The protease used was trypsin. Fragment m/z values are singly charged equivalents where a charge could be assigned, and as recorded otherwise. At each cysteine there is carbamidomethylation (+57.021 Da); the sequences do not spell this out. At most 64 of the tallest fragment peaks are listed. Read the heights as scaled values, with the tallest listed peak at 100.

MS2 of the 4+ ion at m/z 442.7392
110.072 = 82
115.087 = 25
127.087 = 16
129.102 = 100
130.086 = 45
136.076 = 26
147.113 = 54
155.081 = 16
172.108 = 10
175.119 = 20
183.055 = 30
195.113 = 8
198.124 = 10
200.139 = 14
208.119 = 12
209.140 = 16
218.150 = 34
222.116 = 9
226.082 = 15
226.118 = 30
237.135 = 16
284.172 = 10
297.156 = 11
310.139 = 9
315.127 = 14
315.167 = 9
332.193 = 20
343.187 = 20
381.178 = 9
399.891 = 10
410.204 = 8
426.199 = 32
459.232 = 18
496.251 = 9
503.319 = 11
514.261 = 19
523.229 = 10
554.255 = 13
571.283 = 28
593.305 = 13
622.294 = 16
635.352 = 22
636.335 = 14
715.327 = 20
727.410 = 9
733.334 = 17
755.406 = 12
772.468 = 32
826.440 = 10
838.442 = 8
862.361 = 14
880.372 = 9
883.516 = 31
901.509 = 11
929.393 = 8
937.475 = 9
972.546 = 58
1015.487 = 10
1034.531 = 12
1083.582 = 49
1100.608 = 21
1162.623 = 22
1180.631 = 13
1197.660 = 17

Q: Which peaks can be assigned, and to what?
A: 147.113 [y1 +K], 218.150 [y2 +A], 772.468 [y7], 901.509 [y8 +E], 972.546 [y9 +A], 1100.608 [y10 +Q], 1197.660 [y11 +P], 399.891 [y11^3], 200.139 [b2 +KA], 315.167 [b3 +D], 222.116 [b4^2 +Q], 514.261 [b5 +A], 571.283 [b6 +G], 129.102 [y1-H2O], 130.086 [y1-NH3], 1083.582 [y10-NH3], 1180.631 [y11-NH3], 297.156 [b3-H2O], 426.199 [b4-NH3], 496.251 [b5-H2O], 554.255 [b6-NH3], 226.118 [int. AGP]

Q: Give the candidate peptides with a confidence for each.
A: KADQAGPQAETRPTVAK, probability 99%

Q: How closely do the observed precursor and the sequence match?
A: Compared with the calculated m/z (442.7392), the error amounts to +0.1 ppm.